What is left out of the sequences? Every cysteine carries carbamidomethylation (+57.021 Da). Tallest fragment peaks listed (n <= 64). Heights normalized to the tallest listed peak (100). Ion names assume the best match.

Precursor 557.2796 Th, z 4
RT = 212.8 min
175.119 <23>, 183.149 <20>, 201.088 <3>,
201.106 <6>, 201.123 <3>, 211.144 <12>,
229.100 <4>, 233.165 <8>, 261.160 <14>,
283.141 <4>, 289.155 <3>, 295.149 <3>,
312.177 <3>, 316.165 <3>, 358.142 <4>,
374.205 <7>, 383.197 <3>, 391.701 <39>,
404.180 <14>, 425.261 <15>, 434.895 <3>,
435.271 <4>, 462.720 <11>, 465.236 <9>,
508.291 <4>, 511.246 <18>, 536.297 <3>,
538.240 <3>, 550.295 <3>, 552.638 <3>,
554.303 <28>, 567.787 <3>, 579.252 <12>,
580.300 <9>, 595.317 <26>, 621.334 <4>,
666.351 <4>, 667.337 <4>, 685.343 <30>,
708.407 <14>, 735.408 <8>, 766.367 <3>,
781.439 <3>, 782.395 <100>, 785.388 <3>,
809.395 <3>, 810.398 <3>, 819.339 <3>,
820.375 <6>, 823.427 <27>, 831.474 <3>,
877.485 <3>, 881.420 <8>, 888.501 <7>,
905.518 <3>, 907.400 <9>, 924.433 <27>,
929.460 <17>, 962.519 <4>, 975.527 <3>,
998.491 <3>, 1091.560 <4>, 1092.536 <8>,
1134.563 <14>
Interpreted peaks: y1 (175.119), y2 (312.177), y3 (425.261), y4 (554.303), y5 (685.343), y6 (782.395), y6²⁺ (391.701), y7 (929.460), y7²⁺ (465.236), y8 (1092.536), y10³⁺ (434.895), b4 (538.240), b8 (924.433), b8²⁺ (462.720), b9²⁺ (511.246), b10 (1134.563), b10²⁺ (567.787), y2-NH3 (295.149), y4-H2O (536.297), y5-H2O (667.337), b8-NH3 (907.400), int. PL-CO (183.149), int. PM-CO (201.106), int. PL (211.144), int. PM (229.100), int. PAF (316.165), int. PME (358.142), int. PLY (374.205)
Potential peptides:
1. [Carbamyl]-NKDHPAFAPLYFPMELHR (prob. 99%)
Modifications: carbamylation on the N-terminus
Calculated mass: 2225.0840 Da
Precursor error: +2.4 ppm
Matched intensity: 65%
Bond coverage: 11 of 17
Taxon: Homo sapiens
Neutral mass: 2225.089 Da

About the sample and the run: The sample was sourced from Homo sapiens. Sample details: strain: LoVo. The proteins underwent trypsin digestion. Fragmentation: HCD.